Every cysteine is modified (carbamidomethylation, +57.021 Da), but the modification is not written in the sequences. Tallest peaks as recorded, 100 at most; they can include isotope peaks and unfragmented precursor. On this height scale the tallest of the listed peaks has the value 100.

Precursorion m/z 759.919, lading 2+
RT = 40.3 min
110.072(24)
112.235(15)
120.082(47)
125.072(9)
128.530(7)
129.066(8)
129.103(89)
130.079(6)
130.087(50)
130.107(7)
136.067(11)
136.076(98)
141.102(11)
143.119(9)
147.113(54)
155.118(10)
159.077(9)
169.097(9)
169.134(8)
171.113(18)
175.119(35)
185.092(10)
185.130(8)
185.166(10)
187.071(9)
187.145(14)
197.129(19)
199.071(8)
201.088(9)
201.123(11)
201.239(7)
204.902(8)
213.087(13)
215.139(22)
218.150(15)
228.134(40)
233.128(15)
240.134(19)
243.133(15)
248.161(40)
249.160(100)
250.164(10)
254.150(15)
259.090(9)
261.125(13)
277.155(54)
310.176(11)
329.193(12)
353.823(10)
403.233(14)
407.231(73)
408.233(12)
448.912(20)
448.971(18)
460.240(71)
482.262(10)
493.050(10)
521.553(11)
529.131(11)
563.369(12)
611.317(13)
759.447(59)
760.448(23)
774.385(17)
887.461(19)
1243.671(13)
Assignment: YIVQKLYGFPYK (almost certain)
Modifications: none
Formula: C77H111N15O17
Monoisotopic mass: 1517.8282 Da
Share of listed intensity explained: 45%
Backbone bonds with an ion: 7 of 11
Order not fixed by the main ion series: Y1-I2, V3-K5, G8-F9
Fragment annotation: 120.08 [imm. F]; 129.10 [y1-H2O]; 130.09 [y1-NH3]; 130.11 [y1-H2O isotope]; 136.08 [imm. Y]; 147.11 [y1]; 249.16 [a2]; 250.16 [a2 isotope]; 277.16 [b2]; 310.18 [y2]; 407.23 [y3]; 408.23 [y3 isotope]; 611.32 [y5]; 774.39 [y6]; 887.46 [y7]

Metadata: Taxon: Homo sapiens. The digestion used trypsin. The method of fragmentation was HCD.